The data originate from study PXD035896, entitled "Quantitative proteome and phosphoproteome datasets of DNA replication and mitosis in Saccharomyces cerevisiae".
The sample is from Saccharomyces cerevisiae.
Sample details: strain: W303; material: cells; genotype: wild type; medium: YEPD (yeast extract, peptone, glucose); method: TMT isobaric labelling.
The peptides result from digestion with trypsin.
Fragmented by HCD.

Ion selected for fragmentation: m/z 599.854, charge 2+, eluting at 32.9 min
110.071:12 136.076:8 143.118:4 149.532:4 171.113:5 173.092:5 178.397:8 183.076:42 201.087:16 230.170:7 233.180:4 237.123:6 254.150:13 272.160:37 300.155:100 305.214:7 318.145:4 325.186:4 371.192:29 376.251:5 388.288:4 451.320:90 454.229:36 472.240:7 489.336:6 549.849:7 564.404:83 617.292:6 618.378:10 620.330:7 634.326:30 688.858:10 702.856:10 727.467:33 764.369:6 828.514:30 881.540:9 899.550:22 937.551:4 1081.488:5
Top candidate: [Acetyl]-SAVATYLK[TMTpro]
Probability correct: 99%
Explained intensity: 77% | Bond coverage: 6 of 7 | Species: Saccharomyces cerevisiae | Stretches of unproven order: S1-A2
Fragment annotation: 136.076 (imm(Y)), 143.118 (internal AV-CO), 171.113 (internal AV), 173.092 (a2), 183.076 (b2-H2O), 201.087 (b2), 272.160 (a3), 300.155 (b3), 305.214 (tag ion), 371.192 (b4), 451.320 (y1), 454.229 (b5-H2O), 472.240 (b5), 564.404 (y2), 617.292 (b6-H2O), 727.467 (y3), 828.514 (y4), 881.540 (y5-H2O), 899.550 (y5)